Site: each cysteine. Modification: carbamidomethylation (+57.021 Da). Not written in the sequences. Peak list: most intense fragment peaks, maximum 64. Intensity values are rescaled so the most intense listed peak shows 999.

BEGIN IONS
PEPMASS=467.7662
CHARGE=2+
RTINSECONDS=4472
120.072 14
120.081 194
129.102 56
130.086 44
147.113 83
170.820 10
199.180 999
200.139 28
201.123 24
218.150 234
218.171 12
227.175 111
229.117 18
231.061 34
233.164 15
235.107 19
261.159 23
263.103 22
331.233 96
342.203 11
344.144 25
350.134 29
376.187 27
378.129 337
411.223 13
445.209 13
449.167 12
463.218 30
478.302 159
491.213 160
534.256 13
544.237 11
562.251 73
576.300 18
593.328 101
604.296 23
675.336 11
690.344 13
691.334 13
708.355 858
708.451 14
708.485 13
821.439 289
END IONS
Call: LIDDFLAK (high)
Mods: none; Calculated monoisotopic mass: 933.5171 Da; Protein match: Trafficking protein particle complex subunit (AXG93_2016s1000, A0A176VXS5); Order not fixed by the main ion series: none
Assigned peaks: 120.081 = imm. F, 129.102 = y1-H2O, 130.086 = y1-NH3, 147.113 = y1, 199.180 = a2, 200.139 = y2-H2O, 201.123 = y2-NH3, 218.150 = y2, 227.175 = b2, 229.117 = internal ID, 231.061 = internal DD, 233.164 = internal FL-CO, 235.107 = internal DF-CO, 261.159 = internal FL, 263.103 = internal DF, 331.233 = y3, 342.203 = b3, 344.144 = internal IDD, 376.187 = internal DFL, 378.129 = internal DDF, 411.223 = y7++, 478.302 = y4, 491.213 = internal IDDF, 576.300 = y5-NH3, 593.328 = y5, 604.296 = b5, 690.344 = y6-H2O, 691.334 = y6-NH3, 708.355 = y6, 821.439 = y7

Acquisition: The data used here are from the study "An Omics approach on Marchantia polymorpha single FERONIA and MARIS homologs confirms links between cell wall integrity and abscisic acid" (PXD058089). Species sampled: Marchantia polymorpha. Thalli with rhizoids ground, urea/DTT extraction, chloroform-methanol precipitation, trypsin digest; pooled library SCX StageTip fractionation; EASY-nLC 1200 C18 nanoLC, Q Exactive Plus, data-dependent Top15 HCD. Conditions of this sample: run type: fraction series; material: thallus with rhizoids; pooled conditions: Tak-1, Tak-2, Mpfer-1, Mpmri-1; extract: strong cation exchange fractionation; fraction: SCX fraction 5. The proteins were cleaved with trypsin. Which instrument and fragmentation? Q Exactive Plus and HCD.